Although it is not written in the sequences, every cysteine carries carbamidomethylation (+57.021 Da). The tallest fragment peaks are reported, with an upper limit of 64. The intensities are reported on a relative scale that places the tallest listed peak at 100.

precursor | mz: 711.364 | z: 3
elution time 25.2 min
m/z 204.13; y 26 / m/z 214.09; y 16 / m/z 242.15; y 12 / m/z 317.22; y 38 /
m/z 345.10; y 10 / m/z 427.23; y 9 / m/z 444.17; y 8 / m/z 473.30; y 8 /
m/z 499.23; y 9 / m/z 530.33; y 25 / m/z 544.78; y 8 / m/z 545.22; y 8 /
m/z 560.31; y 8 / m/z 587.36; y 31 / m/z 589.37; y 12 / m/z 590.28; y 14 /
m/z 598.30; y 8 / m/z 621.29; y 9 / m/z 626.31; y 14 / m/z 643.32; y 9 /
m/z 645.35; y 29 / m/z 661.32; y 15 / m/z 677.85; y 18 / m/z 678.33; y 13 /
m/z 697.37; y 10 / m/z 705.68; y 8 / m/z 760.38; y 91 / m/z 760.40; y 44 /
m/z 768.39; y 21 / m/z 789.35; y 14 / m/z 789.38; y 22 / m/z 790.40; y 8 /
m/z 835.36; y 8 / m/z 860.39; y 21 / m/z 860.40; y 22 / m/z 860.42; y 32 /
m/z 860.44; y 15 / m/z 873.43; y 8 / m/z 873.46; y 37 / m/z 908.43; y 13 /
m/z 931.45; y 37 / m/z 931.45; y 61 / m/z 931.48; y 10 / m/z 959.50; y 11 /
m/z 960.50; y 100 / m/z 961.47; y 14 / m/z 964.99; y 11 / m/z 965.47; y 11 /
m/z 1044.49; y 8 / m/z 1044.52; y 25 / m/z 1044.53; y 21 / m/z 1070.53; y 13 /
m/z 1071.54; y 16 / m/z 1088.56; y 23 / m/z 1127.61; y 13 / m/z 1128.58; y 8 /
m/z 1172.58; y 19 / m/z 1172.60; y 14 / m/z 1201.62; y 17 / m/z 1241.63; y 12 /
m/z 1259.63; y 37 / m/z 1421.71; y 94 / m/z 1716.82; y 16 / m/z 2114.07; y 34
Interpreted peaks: y2+ (204.13); int LQ (242.15); y3+ (317.22); int DDGG (345.10); y5+ (473.30); y6+ (530.33); y11++ (544.78); b5+ (590.28); int PLSEAQ (626.31); b6-H2O+ (643.32); y7+ (645.35); b6+ (661.32); prec-NH3+++ (705.68); y8+ (760.38); b7+ (789.38); b8+ (860.42); y9+ (873.46); b9+ (931.45); y10+ (960.50); b10+ (1044.53); y11-H2O+ (1070.53); y11-NH3+ (1071.54); y11+ (1088.56); b11+ (1172.60); y12+ (1201.62); b12-H2O+ (1241.63); b12+ (1259.63); b17+ (1716.82)
Proposed peptide: YPLSEAQAALQSLDDGGVLGK [0.99]
Calculated monoisotopic mass: 2131.0797 Da; Share of listed intensity explained: 54%; Cleavages seen: 15 of 20; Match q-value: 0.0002; Residues whose order the peaks leave open: Y1-E5, G20-K21

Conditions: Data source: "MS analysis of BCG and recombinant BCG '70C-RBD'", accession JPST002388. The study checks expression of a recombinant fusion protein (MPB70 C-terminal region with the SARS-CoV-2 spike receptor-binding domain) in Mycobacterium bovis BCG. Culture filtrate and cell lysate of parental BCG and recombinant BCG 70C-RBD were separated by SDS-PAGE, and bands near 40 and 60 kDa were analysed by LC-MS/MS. Sample details: organism: Mycobacterium bovis BCG; medium: Sauton medium; extract: SDS-PAGE gel band, in-gel trypsin digest. The enzyme used for digestion was trypsin. Acquisition was done on TripleTOF 5600.